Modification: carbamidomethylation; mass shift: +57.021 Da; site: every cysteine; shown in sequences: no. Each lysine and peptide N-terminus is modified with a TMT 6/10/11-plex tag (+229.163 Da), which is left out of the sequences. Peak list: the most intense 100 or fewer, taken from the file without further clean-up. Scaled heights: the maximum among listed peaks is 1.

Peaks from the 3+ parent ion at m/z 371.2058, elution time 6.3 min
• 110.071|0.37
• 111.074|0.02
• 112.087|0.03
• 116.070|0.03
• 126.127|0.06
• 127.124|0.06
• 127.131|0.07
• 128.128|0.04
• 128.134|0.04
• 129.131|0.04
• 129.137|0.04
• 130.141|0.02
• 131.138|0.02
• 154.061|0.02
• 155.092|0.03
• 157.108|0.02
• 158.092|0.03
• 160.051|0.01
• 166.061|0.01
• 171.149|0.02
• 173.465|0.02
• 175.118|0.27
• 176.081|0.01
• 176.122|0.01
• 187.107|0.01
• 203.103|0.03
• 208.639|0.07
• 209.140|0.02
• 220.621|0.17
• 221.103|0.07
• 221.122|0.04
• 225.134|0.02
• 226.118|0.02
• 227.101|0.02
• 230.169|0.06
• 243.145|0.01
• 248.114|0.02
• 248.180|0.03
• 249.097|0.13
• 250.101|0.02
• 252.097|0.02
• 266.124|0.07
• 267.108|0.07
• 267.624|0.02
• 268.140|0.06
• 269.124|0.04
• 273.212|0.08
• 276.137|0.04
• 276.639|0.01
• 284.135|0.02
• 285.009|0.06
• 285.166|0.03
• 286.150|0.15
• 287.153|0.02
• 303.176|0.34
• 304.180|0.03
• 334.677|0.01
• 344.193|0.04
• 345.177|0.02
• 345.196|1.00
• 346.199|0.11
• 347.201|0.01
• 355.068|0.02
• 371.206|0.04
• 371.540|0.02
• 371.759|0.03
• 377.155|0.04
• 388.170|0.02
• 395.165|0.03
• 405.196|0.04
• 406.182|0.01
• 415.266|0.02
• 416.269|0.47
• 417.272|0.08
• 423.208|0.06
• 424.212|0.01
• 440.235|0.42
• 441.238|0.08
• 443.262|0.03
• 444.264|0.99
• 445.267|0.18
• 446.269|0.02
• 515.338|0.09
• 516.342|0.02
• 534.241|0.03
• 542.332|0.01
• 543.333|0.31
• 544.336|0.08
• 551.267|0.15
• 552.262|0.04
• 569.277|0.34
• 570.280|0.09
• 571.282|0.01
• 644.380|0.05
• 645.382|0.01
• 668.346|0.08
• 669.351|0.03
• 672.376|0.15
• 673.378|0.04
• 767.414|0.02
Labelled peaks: 175.118 y1, 303.176 y2, 440.235 y3, 220.621 y3++, 569.277 y4, 668.346 y5, 334.677 y5++, 767.414 y6, 345.196 b1, 444.264 b2, 543.333 b3, 672.376 b4, 157.108 y1-H2O, 158.092 y1-NH3, 285.166 y2-H2O, 286.150 y2-NH3, 423.208 y3-NH3, 551.267 y4-H2O, 276.137 y4-H2O++, 416.269 a2, 515.338 a3, 644.380 a4, 371.206 precursor+++, 249.097 EH-H2O internal, 266.124 HQ internal, 267.108 EH internal, 377.155 EHQ-H2O internal, 395.165 EHQ internal, 110.071 imm(H), 112.087 imm(R-NH3), 230.169 whole tag, 126.127 reporter, 127.124 reporter, 127.131 reporter, 128.128 reporter, 128.134 reporter, 129.131 reporter, 129.137 reporter, 130.141 reporter, 131.138 reporter, 111.074 imm(H) iso1, 176.122 y1 iso1, 221.122 y3++ iso1, 250.101 EH-H2O internal iso1, 276.639 y4-H2O++ iso1, 287.153 y2-NH3 iso1, 304.180 y2 iso1, 346.199 b1 iso1, 347.201 b1 iso2, 371.540 precursor+++ iso1, 417.272 a2 iso1, 424.212 y3-NH3 iso1, 441.238 y3 iso1, 445.267 b2 iso1, 446.269 b2 iso2, 516.342 a3 iso1, 544.336 b3 iso1, 570.280 y4 iso1, 571.282 y4 iso2, 645.382 a4 iso1, 669.351 y5 iso1, 673.378 b4 iso1
Top candidate: DVVEHQR
How sure: 0.99
Next best: none
PTMs: only the fixed ones | Molecular formula: C44[13C]4H79N14[15N]O15 | Theoretical neutral mass: 1110.5985 Da | Mass error: -2.6 ppm | Intensity explained: 87% | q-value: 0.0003 | Taxon: Chaetomium thermophilum | Precursor neutral mass: 1110.596 Da

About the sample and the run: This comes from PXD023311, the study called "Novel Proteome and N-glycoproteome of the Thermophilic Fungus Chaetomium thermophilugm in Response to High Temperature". The sample was obtained from Thermochaetoides thermophila. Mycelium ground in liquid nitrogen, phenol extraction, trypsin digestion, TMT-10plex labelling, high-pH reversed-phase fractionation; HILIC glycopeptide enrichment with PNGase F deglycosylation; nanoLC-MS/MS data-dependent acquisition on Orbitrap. Conditions of this sample: strain: CGMCC 3.17990; material: mycelium; medium: CCM medium; time: 3 days growth; temperature: 30, 50 and 55 °C mixed in one TMT set; fraction: 1. The peptides come from proteins digested with trypsin. Spectra were acquired by HCD fragmentation; the instrument was Q Exactive Plus.